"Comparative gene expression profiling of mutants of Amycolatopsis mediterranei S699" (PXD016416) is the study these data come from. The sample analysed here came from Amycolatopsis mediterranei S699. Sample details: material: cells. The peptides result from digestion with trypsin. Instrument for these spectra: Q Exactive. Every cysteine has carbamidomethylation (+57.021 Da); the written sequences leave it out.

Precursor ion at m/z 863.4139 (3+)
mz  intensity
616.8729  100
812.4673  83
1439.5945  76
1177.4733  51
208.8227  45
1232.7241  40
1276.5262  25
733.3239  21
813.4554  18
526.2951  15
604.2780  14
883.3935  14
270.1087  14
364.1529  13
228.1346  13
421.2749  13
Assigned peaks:
- 604.28: y4
- 733.32: y5
- 1177.47: y9
- 1276.53: y10
- 1439.59: y11
- 883.39: y14²⁺
Proposed peptide: GVDGPVGQLNIVYVDDVDEHYER (90%)
Mods: none
Theoretical neutral mass: 2587.2191 Da
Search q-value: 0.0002
Protein match: Glyoxalase/bleomycin resistance protein/dioxygenase (RAM_42115, A0A9R0UDI0)
Position in protein: 69-91
Organism: Amycolatopsis mediterranei
Stretches of unproven order: G1-L9, N10-V12, D15-D18, H20-R23